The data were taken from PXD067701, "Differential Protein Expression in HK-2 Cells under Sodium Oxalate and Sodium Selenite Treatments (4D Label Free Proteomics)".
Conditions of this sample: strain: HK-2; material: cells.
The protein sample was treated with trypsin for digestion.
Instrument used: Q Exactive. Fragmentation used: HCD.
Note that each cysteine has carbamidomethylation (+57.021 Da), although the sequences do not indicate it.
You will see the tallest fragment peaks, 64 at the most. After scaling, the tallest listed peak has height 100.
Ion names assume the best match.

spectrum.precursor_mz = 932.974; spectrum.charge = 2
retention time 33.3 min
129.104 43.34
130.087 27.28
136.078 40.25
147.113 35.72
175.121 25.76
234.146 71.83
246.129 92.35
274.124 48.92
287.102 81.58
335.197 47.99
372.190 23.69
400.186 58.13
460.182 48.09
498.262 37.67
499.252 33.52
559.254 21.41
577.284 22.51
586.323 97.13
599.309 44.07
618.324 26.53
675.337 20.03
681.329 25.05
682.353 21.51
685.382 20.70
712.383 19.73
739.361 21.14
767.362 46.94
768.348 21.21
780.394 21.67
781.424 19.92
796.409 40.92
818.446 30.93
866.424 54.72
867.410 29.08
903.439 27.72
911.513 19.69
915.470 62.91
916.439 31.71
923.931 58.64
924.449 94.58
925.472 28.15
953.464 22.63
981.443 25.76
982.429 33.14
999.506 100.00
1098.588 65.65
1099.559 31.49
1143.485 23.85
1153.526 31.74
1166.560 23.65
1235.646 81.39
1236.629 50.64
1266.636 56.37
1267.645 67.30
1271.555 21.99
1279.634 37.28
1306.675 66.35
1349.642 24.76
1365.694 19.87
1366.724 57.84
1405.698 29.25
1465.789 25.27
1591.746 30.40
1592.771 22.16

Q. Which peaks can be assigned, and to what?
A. y1-H2O (129.104), y1-NH3 (130.087), imm. Y (136.078), y1 (147.113), y2 (234.146), a2 (246.129), b2 (274.124), y3 (335.197), b4 (460.182), y4 (498.262), b5 (559.254), b11++ (577.284), y5 (599.309), y11++ (618.324), b13-H2O++ (675.337), y6 (712.383), a7 (739.361), b7 (767.362), y15++ (796.409), b8 (866.424), precursor-NH3++ (924.449), b9 (953.464), y9 (999.506), y10 (1098.588), b11 (1153.526), y11 (1235.646), b12 (1266.636), b12 isotope (1267.645), y12 (1306.675), b13-H2O (1349.642)

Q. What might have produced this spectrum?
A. CIGEVAHVSAEITYTSK
Probability correct: 0.99

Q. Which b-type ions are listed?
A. b2, b4, b5, b7, b8, b9, b11 and b12.

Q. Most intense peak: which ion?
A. You are looking at y9 at m/z 999.506, which corresponds to the last 9 residues (SAEITYTSK), charge 1+.